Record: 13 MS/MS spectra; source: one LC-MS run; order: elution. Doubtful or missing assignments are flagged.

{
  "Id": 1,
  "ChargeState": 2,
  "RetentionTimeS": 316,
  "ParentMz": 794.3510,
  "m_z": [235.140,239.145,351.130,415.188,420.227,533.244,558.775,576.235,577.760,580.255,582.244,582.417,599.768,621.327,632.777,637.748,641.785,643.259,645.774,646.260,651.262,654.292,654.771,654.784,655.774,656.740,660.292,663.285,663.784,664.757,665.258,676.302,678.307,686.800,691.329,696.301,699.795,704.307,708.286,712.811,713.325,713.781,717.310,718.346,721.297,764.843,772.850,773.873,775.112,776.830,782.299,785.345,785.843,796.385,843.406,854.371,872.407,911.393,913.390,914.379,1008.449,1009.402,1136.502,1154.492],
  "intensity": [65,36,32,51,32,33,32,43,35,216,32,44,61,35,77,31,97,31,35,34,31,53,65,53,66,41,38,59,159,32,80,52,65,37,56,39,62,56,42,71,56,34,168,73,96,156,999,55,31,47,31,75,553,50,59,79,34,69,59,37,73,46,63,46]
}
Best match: (carb)-YVQKDGHHC(cam)C(cam)LK
Reliability: 85%
Explained intensity: 38%
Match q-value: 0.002
Fragment assignments: 420.23 is y3, 580.26 is y4, 717.31 is y5, 854.37 is y6, 911.39 is y7, 1154.49 is y9, 577.76 is y9++, 641.79 is y10++, 691.33 is y11++, 1008.45 is b8, 664.76 is b10++, 721.30 is b11++, 1009.40 is y8-NH3, 1136.50 is y9-H2O, 632.78 is y10-H2O++, 660.29 is b5-NH3, 576.24 is b9-NH3++, 655.77 is b10-H2O++, 785.35 is precursor-H2O++, 785.84 is precursor-NH3++

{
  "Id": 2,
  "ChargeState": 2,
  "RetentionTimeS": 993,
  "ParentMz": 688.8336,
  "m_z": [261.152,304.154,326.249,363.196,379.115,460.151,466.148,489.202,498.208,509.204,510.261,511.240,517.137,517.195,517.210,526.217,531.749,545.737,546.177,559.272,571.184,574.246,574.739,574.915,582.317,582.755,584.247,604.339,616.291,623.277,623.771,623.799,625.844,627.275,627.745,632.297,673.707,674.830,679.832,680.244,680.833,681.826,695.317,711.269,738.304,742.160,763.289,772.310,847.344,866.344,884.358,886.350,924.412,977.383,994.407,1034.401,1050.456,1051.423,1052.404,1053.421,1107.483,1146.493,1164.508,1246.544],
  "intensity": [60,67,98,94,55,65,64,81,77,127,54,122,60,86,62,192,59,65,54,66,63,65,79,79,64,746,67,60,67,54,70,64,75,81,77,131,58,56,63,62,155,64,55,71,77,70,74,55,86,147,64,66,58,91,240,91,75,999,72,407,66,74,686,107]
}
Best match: IVLGQEQ(-nh3)DSYGGK
Reliability: 70%
Fragment assignments: 261.15 is y3, 511.24 is y5, 866.34 is y8, 994.41 is y9, 1051.42 is y10, 526.22 is y10++, 1164.51 is y11, 582.76 is y11++, 632.30 is y12++, 977.38 is y9-NH3, 489.20 is y9-NH3++, 1034.40 is y10-NH3, 517.21 is y10-H2O++, 1146.49 is y11-H2O, 574.25 is y11-NH3++, 1246.54 is y12-NH3, 623.28 is y12-H2O++, 623.77 is y12-NH3++, 679.83 is precursor-H2O++

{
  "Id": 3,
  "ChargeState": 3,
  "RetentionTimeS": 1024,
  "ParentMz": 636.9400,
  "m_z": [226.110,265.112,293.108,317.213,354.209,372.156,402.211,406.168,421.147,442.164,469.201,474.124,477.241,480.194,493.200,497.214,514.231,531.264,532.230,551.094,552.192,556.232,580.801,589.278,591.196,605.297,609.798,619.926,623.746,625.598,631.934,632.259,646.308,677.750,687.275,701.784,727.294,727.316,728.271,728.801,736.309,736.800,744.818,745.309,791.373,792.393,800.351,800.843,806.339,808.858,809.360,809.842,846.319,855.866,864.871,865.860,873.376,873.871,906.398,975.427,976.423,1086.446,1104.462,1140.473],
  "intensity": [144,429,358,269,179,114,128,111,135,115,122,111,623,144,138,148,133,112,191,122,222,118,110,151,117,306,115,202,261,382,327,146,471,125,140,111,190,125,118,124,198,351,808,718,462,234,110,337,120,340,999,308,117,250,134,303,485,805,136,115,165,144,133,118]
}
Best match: YEKPQC(cam)QS(-h2o)DWQC(cam)LGK
Reliability: 85%
Explained intensity: 40%
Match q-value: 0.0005
Fragment assignments: 317.21 is y3, 477.24 is y4, 605.30 is y5, 791.37 is y6, 906.40 is y7, 975.43 is y8, 632.26 is y10++, 808.86 is y13++, 873.38 is y14++, 293.11 is b2, 646.31 is b5, 806.34 is b6, 1086.45 is y9-NH3, 623.75 is y10-NH3++, 687.28 is y11-H2O++, 800.35 is y13-NH3++, 864.87 is y14-NH3++, 493.20 is b8-H2O++, 265.11 is a2, 354.21 is int(KPQ), 873.87 is y14++ isotope

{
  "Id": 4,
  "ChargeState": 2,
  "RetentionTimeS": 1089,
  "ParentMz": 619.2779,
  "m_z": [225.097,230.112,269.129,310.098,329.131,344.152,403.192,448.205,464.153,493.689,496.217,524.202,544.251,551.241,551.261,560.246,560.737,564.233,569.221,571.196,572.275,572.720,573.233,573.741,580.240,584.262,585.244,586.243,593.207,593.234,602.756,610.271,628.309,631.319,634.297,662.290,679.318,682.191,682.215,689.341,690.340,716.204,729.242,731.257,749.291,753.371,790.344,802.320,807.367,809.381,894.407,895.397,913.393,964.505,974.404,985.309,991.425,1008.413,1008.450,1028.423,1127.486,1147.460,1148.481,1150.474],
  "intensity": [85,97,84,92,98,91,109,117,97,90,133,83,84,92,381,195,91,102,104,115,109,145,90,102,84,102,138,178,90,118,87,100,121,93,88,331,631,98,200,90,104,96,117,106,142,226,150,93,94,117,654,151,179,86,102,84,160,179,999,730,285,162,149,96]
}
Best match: TQNSQQC(cam)MLK
Reliability: 75%
Fragment assignments: 551.26 is y4, 679.32 is y5, 894.41 is y7, 1008.45 is y8, 230.11 is b2, 344.15 is b3, 662.29 is y5-NH3, 790.34 is y6-NH3, 991.43 is y8-NH3, 496.22 is y8-NH3++, 560.25 is y9-NH3++, 610.27 is precursor-H2O++

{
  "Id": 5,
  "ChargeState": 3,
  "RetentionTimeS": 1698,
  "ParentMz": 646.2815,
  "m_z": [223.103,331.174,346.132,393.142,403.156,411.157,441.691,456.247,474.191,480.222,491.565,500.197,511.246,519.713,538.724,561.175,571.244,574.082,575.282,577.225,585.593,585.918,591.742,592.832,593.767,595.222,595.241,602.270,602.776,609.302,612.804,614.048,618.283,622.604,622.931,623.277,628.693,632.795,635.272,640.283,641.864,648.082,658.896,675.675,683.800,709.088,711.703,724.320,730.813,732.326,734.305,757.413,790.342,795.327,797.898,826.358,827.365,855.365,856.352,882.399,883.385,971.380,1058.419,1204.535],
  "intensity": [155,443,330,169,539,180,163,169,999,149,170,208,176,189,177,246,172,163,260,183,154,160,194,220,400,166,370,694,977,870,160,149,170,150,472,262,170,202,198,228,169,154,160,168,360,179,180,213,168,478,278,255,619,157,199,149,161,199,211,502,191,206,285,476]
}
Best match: AGT(-h2o)FDPYPSHSADPYMAK
Reliability: 25%
Could also be: AGTFD(-h2o)PYPSHSADPYMAK, probability 15%
The site of the modification is ambiguous.
Fragment assignments, assuming the first: 609.30 is y5, 724.32 is y6, 882.40 is y8, 602.27 is y11++, 683.80 is y12++, 732.33 is y13++, 622.60 is y17+++, 474.19 is b5, 571.24 is b6, 734.31 is b7, 331.17 is y3-H2O, 640.28 is precursor-H2O+++, 403.16 is int(GT(-h2o)FD), 411.16 is int(HSAD), 595.24 is int(PSHSAD), 602.78 is y11++ isotope

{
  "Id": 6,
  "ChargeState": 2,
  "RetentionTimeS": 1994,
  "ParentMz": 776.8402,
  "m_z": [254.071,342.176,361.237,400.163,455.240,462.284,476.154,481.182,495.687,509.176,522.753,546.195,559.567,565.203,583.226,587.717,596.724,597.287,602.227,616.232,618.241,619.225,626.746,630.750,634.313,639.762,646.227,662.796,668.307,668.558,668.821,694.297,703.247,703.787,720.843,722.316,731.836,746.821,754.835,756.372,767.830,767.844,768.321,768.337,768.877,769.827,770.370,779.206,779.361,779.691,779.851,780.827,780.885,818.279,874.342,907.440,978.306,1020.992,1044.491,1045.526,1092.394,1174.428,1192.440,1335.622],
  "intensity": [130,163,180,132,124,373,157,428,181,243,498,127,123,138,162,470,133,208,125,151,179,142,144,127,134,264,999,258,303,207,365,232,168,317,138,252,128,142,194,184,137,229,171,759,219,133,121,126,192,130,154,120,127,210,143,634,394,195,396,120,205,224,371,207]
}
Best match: GC(cam)SGFHGDC(cam)LTLTK
Reliability: 99%
Explained intensity: 53%
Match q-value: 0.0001
Fragment assignments: 361.24 is y3, 462.28 is y4, 907.44 is y8, 1044.49 is y9, 522.75 is y9++, 1335.62 is y12, 668.31 is y12++, 509.18 is b5, 646.23 is b6, 703.25 is b7, 818.28 is b8, 978.31 is b9, 546.20 is b10++, 1192.44 is b11, 596.72 is b11++, 703.79 is b13++, 1174.43 is b11-H2O, 587.72 is b11-H2O++, 481.18 is a5, 618.24 is a6, 767.84 is precursor-H2O++, 768.34 is precursor-NH3++

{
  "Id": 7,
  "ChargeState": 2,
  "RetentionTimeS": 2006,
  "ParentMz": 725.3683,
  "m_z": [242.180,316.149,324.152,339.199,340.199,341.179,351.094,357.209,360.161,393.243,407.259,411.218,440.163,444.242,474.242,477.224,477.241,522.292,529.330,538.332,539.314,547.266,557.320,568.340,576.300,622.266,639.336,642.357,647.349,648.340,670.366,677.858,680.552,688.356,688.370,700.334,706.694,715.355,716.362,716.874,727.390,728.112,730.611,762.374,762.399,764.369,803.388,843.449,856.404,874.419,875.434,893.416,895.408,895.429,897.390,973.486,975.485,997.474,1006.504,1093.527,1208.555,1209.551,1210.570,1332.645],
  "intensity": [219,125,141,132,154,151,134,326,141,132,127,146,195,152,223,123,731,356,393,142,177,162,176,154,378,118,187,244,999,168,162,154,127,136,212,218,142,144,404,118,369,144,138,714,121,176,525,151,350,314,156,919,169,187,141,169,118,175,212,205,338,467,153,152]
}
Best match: KIDSLMN(deam)AVGC(cam)LK
Reliability: 99%
Explained intensity: 58%
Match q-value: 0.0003
Fragment assignments: 477.24 is y4, 576.30 is y5, 647.35 is y6, 762.37 is y7, 893.42 is y8, 1006.50 is y9, 1093.53 is y10, 547.27 is y10++, 1208.56 is y11, 242.18 is b2, 357.21 is b3, 444.24 is b4, 557.32 is b5, 688.37 is b6, 803.39 is b7, 874.42 is b8, 973.49 is b9, 339.20 is b3-H2O, 539.31 is b5-H2O, 670.37 is b6-H2O, 856.40 is b8-H2O, 529.33 is a5, 716.36 is precursor-H2O++, 316.15 is int(IDS), 1209.55 is y11 isotope

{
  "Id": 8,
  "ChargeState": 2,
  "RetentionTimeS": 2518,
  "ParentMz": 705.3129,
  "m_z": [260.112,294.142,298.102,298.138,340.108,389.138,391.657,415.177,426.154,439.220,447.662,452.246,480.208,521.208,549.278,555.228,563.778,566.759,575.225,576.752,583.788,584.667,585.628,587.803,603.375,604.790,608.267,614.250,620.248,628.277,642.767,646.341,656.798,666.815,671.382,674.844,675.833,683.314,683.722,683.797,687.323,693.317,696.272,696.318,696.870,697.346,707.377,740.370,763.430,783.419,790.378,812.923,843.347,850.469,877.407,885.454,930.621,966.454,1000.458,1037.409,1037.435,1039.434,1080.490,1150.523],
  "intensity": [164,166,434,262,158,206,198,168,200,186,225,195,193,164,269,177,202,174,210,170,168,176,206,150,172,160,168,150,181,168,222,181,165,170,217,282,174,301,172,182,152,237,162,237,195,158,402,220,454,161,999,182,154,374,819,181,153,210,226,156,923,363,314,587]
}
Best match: C(cam)VIC(cam)SPGSYNPR
Reliability: 90%
Explained intensity: 29%
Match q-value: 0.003
Fragment assignments: 549.28 is y4, 693.32 is y6, 790.38 is y7, 877.41 is y8, 1037.44 is y9, 1150.52 is y10, 620.25 is b5, 566.76 is y10-H2O++, 843.35 is b8-H2O, 696.32 is precursor-H2O++

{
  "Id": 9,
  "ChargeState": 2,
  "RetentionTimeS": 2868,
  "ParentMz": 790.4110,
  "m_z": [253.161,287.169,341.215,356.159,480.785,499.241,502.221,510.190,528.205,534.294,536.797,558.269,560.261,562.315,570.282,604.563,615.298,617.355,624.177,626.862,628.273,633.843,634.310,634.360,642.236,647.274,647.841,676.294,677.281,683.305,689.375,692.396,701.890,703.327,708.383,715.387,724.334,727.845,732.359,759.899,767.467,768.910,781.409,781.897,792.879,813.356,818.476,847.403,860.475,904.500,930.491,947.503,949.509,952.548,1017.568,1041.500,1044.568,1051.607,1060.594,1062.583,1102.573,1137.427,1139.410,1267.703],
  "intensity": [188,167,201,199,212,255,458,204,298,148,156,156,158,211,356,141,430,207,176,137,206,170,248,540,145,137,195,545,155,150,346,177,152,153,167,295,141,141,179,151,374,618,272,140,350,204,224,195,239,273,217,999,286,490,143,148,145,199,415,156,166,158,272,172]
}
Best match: GDLSFLSK(carb)QAETIK
Reliability: 25%
Could also be: GDLSFLSKQAETIK(carb), probability 15%
The site of the modification is ambiguous.
Fragment assignments, assuming the first: 689.38 is y6, 860.48 is y7, 947.50 is y8, 1060.59 is y9, 647.84 is y11++, 502.22 is b5-H2O, 781.41 is precursor-H2O++, 781.90 is precursor-NH3++

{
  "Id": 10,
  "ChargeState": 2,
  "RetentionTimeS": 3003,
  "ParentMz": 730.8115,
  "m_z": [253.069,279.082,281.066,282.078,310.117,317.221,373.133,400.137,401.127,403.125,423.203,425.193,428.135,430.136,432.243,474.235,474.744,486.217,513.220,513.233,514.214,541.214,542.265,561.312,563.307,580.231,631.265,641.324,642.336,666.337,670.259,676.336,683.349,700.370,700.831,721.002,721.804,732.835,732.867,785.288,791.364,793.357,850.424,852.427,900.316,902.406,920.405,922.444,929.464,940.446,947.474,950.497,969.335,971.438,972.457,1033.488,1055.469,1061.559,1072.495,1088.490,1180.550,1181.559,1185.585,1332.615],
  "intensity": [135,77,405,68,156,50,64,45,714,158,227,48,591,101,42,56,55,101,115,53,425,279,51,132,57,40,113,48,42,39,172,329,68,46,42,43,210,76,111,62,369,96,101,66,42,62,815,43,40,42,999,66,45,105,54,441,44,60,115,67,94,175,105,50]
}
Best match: C(pyrocam)HFIEDDC(cam)LLR
Reliability: 75%
Fragment assignments: 561.31 is y4, 676.34 is y5, 791.36 is y6, 920.41 is y7, 1033.49 is y8, 1180.55 is y9, 281.07 is b2, 428.14 is b3, 541.21 is b4, 670.26 is b5, 785.29 is b6, 900.32 is b7, 902.41 is y7-H2O, 253.07 is a2, 400.14 is a3, 513.22 is a4, 721.80 is precursor-H2O++

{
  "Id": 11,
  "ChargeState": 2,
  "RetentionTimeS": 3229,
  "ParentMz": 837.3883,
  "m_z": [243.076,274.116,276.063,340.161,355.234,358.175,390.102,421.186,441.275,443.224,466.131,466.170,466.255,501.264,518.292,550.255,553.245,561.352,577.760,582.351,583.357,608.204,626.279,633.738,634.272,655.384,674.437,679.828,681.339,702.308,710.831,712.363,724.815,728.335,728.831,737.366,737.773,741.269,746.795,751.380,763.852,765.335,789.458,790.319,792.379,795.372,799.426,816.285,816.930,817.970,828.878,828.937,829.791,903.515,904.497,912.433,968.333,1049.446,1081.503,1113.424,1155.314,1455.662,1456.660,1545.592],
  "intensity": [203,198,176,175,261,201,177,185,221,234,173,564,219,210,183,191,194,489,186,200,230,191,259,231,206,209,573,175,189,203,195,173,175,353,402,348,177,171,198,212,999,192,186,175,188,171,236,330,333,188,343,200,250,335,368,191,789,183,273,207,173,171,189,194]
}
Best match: FANC(cam)N(deam)YNDISTLLK
Reliability: 50%
Could also be: FAN(deam)C(cam)NYNDISTLLK, probability 30%; FANC(cam)NYN(deam)DISTLLK, probability 15%
The site of the modification is ambiguous.
Fragment assignments, assuming the first: 561.35 is y5, 674.44 is y6, 789.46 is y7, 903.52 is y8, 1455.66 is y12, 728.34 is y12++, 763.85 is y13++, 608.20 is b5, 1113.42 is b9, 828.88 is precursor-NH3++, 390.10 is int(NC(cam)N(deam)), 728.83 is y12++ isotope, 1456.66 is y12 isotope

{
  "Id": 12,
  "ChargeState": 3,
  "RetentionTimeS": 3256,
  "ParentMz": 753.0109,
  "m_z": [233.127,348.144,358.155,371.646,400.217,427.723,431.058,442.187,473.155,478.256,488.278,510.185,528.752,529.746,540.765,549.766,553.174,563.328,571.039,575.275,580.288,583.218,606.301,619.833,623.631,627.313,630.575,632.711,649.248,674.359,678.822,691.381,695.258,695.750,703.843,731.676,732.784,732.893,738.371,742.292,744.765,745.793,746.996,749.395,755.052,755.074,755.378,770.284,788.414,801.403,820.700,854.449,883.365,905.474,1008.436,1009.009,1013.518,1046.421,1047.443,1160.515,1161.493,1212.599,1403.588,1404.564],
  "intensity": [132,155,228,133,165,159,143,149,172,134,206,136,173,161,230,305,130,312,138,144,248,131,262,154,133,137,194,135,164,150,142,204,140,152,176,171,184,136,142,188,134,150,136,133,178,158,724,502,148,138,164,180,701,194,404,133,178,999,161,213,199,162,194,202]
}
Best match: C(pyrocam)VFEHNIYLEDVQM(ox)VHPK
Reliability: 35%
Fragment assignments: 627.31 is y5, 755.38 is y6, 854.45 is y7, 427.72 is y7++, 549.77 is y9++, 606.30 is y10++, 801.40 is y13++, 770.28 is b6, 883.37 is b7, 442.19 is b7++, 1046.42 is b8, 1403.59 is b11, 563.33 is y5-CH4SO, 691.38 is y6-CH4SO, 905.47 is y8-CH4SO, 540.77 is y9-H2O++, 678.82 is y11-H2O++, 1047.44 is b17-NH3++, 742.29 is a6, 731.68 is precursor-CH4SO+++, 747.00 is precursor-H2O+++, 358.16 is int(LED)

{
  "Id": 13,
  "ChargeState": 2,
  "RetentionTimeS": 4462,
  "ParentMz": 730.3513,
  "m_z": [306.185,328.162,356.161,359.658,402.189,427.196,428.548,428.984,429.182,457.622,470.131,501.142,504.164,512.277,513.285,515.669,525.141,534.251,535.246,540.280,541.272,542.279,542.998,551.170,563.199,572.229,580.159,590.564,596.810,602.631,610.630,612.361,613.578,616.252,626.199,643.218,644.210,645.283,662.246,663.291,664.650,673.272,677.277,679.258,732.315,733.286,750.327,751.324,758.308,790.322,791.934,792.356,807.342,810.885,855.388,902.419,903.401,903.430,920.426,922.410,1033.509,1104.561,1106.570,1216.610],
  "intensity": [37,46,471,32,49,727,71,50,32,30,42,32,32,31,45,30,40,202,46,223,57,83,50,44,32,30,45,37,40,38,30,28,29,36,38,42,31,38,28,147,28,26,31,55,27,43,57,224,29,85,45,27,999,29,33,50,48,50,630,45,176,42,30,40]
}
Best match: C(pyrocam)LVALLGSENDGTK
Reliability: 70%
Fragment assignments: 534.25 is y5, 663.29 is y6, 750.33 is y7, 807.34 is y8, 920.43 is y9, 1033.51 is y10, 356.16 is b3, 427.20 is b4, 540.28 is b5, 645.28 is y6-H2O, 732.32 is y7-H2O, 733.29 is y7-NH3, 790.32 is y8-NH3, 902.42 is y9-H2O, 903.40 is y9-NH3, 328.16 is a3, 903.43 is y9-H2O isotope

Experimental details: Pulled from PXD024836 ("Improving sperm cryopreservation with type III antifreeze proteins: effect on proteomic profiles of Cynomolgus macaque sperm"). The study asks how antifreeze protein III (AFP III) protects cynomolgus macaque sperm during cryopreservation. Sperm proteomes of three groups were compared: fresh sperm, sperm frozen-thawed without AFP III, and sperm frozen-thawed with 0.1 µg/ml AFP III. Digestion: trypsin. Instrument: timsTOF Pro.